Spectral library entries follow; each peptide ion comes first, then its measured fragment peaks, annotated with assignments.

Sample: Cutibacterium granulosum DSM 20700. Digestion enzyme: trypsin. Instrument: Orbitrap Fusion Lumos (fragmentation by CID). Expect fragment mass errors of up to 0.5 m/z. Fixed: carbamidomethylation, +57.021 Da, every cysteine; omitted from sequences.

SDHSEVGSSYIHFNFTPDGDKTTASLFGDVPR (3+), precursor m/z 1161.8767
1415.6 100.0 (y26++)
1676.1 65.0 (y16+)
1291.7 56.8 (y12+)
1464.9 53.5 (y27++)
1416.2 53.0
655.2 51.2 (b6+)
1095.1 50.0
1463.8 42.9 (y14+)
371.3 42.3 (y3+)
1446.6 40.0 (b13+)
1031.3 39.1
890.6 36.7 (y8+)
1144.2 36.2
1573.9 34.9
1063.7 33.4
372.4 32.3
538.2 32.3 (b5-H2O+)
543.2 30.0 (y5+)
1676.9 28.8 (y16+ iso1)
1299.6 28.2 (b12+ or y23++)
1557.9 28.1
1707.5 27.6
977.4 27.4
648.5 27.1
1790.7 26.6
868.4 26.5 (b9-H2O+)
1011.8 26.1
1145.6 25.4 (y11-H2O+)
1153.1 25.1
1020.2 24.9
1502.8 24.8
556.2 24.7 (b5+)
1150.7 23.9
961.6 23.0 (y9+)
962.8 22.5
1019.4 22.0 (y19++)
921.7 21.0
1447.8 20.2
959.0 19.8
894.6 19.3
722.9 19.3
771.9 18.8
1292.9 18.7 (y12+ iso1)
638.3 18.4
651.2 18.4
1062.9 18.3
841.4 18.2
642.3 18.2 (y18+++)
1540.2 18.2
1466.0 18.0
656.1 17.7 (b6+ iso1)
1411.4 17.4
666.1 17.2
1432.0 16.9
1098.5 16.8
1344.4 16.5
1120.6 16.4
1139.9 16.4
1218.1 16.1 (y22++)
691.4 16.0
557.1 15.9
479.2 15.7
1203.9 15.6
627.1 15.5
950.3 15.5
1678.1 15.4
733.8 15.4
889.4 15.0
502.2 14.6
1130.4 14.6
1530.1 14.6
1658.0 14.5
1032.5 14.0
1002.0 13.9 (b18-H2O++)
712.5 13.7
1093.5 13.1 (y20++)
1300.5 13.0
1005.2 12.9
1383.5 12.5
1614.0 12.5
657.3 12.5
1080.8 12.4
1514.0 12.4
1001.2 12.1
1207.7 12.0
1471.9 11.9
1818.2 11.6
1777.9 11.6
1387.7 11.5
1491.8 11.4
553.5 11.3
1896.0 11.1
1073.3 11.1
755.3 11.0
1596.3 10.9
1137.3 10.8
1734.3 10.8
1389.2 10.6
906.4 10.5
1598.1 10.4
Confidence: 99%

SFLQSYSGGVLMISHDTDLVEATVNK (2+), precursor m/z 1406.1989
1429.8 100.0
1787.0 91.5
1788.1 87.3
1428.8 85.9 (y13+)
1056.8 79.7
1055.7 73.3
1674.0 70.0
1054.6 68.2
1542.9 58.3
1430.9 55.9
1786.1 54.8 (y16+)
1940.0 54.3
662.3 53.7
874.4 46.4
1675.0 46.0
661.4 43.3 (y6+)
873.5 43.2 (y8+)
1341.7 42.2 (y12+)
1388.9 42.1
1941.0 42.1
1724.0 41.4
1270.8 41.1 (b12+)
1541.9 40.9 (y14+)
1342.8 40.3 (y12+ iso1)
1345.4 37.9
1083.3 37.2
1217.9 36.7
1089.6 34.2 (y10+)
1204.8 32.1 (y11+)
1276.8 29.2
1725.0 29.1
1283.6 28.8
1090.7 28.7 (y10+ iso1)
1544.0 28.6
1789.0 27.1
1139.9 27.1
1389.7 27.1
533.5 27.0
1784.0 26.6
1290.5 26.6
1448.8 26.3
1695.1 25.9
1941.9 25.4
1785.0 25.3
1358.1 25.2
1384.3 25.0
1257.7 24.7
1872.7 24.6
532.2 24.3 (y5+)
1015.6 24.2
1608.8 24.1
1016.5 23.7
836.5 23.6
1672.9 23.6 (y15+)
1009.5 23.0 (b10-NH3+)
1829.7 22.7
1918.0 21.8
1168.8 21.7 (y22++)
1658.7 21.6
1343.8 21.5
2000.0 21.5
795.5 21.2 (b7-H2O+)
1218.8 20.6
1363.9 20.5
1884.9 20.5 (y17+)
461.2 20.3 (y4+)
643.4 20.2 (y6-H2O+)
761.5 20.1
1532.8 20.1
1707.2 19.6
1578.8 19.5
1311.6 19.4
1790.0 19.3
1366.9 19.1 (b13-NH3+)
1167.2 18.9
1595.8 18.9
514.2 18.7
1026.5 18.6 (b10+)
881.4 18.6
1008.7 18.5 (b10-H2O+)
1466.0 18.4
1126.6 17.9
646.4 17.8
1409.9 17.8
856.6 17.5 (y8-NH3+)
778.4 17.1
1148.7 17.1
782.4 17.1
1150.6 17.0
1242.5 16.9
952.7 16.9
1115.6 16.8
1677.6 16.7
1190.9 16.7
1095.8 16.6
919.6 16.4
1849.1 16.4
1953.9 16.3
1532.1 16.2
1268.7 16.2
Confidence: 99%